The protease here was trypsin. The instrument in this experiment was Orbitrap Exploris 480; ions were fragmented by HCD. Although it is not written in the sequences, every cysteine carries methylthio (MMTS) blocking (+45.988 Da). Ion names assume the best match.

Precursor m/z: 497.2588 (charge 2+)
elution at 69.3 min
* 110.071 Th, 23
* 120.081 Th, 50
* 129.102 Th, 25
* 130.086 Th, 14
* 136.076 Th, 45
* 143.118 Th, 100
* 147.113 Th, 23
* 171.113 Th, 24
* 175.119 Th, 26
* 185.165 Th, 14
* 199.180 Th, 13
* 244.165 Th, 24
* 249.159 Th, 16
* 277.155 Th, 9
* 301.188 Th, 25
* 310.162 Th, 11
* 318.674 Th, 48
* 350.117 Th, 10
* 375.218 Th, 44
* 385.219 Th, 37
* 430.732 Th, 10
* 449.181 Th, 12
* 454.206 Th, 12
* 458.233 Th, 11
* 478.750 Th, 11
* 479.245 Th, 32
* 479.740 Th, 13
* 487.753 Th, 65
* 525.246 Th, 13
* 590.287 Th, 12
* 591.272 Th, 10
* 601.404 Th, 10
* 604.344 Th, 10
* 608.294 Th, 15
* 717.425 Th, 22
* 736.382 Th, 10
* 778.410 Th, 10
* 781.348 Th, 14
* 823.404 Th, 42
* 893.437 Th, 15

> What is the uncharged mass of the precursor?
992.503 Da, i.e. (m/z − 1.00728) × 2.

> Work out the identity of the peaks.
147.113 is y1 +K | 823.404 is y7 | 171.113 is b2 +GI | 129.102 is y1-H2O | 130.086 is y1-NH3 | 143.118 is a2 | 350.117 is ISC internal

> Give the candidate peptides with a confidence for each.
GISCIVVEK
Confidence: confident